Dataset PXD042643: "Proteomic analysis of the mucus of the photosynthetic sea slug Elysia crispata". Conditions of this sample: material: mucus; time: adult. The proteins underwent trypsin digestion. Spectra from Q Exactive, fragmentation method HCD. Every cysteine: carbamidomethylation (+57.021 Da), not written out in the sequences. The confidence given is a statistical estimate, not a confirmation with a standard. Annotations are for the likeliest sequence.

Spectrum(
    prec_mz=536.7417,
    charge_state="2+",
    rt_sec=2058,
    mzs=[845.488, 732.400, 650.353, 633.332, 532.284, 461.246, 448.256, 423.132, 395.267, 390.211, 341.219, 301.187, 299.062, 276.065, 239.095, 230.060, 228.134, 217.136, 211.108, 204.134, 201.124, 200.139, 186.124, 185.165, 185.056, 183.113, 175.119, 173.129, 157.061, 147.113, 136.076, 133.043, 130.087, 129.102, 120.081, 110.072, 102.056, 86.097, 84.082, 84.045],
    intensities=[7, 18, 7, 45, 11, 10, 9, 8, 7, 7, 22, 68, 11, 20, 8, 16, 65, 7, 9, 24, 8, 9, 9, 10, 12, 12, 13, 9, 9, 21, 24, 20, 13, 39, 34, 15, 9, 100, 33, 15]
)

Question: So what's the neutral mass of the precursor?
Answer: A neutral mass of 1071.469 Da follows from (m/z − 1.00728) × 2.

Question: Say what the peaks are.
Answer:
- 84.082: imm K-NH3
- 120.081: imm F
- 129.102: y1-H2O+
- 130.087: y1-NH3+
- 133.043: a1+
- 147.113: y1+
- 186.124: y2-H2O+
- 204.134: y2+
- 276.065: b2+
- 301.187: y3+
- 390.211: y7-H2O++
- 423.132: b3+
- 448.256: y4+
- 650.353: y6+

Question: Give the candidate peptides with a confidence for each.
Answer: CDFTTFPGK (confidence 0.99)

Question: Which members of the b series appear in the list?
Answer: b2 and b3.

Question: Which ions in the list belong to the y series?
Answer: y1, y2, y3, y4 and y6.